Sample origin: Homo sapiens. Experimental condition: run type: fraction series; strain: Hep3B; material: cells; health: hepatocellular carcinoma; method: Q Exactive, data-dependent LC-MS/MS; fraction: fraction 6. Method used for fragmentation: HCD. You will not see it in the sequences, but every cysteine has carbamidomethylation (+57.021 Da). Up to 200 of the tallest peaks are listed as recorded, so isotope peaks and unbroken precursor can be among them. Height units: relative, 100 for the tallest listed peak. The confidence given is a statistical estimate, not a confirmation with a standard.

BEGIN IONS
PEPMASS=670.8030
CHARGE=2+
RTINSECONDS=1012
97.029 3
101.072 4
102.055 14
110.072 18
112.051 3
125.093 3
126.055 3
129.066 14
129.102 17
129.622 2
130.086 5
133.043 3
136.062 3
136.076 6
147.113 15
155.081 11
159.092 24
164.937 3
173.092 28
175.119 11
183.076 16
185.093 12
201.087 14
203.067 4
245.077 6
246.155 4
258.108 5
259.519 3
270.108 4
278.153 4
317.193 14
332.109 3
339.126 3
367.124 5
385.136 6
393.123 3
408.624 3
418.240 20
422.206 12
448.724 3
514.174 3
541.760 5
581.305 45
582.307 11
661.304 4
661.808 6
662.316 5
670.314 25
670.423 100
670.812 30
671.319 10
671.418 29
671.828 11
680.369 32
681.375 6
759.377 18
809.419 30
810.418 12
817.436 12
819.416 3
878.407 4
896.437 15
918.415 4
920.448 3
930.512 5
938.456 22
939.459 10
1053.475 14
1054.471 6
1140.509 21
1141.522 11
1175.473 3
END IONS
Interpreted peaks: 102.055 [a1]; 136.076 [immonium Y]; 173.092 [a2]; 175.119 [y1]; 183.076 [b2-H2O]; 201.087 [b2]; 203.067 [internal SD]; 245.077 [internal DE]; 246.155 [y2]; 270.108 [b3-H2O]; 317.193 [y3]; 332.109 [internal SDE]; 385.136 [b4-H2O]; 418.240 [y4]; 514.174 [b5-H2O]; 581.305 [y5]; 582.307 [y5 iso1]; 661.808 [parent-H2O^2]; 662.316 [parent-H2O^2 iso1]; 680.369 [y6]; 681.375 [y6 iso1]; 809.419 [y7]; 810.418 [y7 iso1]; 920.448 [y8-H2O]; 938.456 [y8]; 939.459 [y8 iso1]; 1053.475 [y9]; 1054.471 [y9 iso1]; 1140.509 [y10]; 1141.522 [y10 iso1]
Candidate: EASDEEVYTAAR
Chance of being right: 99%
Modified residues: none
Elemental formula: C55H85N15O24
Bond coverage: 10 of 11
Source protein: Mitochondrial potassium channel ATP-binding subunit (ABCB8, Q9NUT2)
Residues: 575-586
Organism: Homo sapiens
Order taken from the database: E1-A2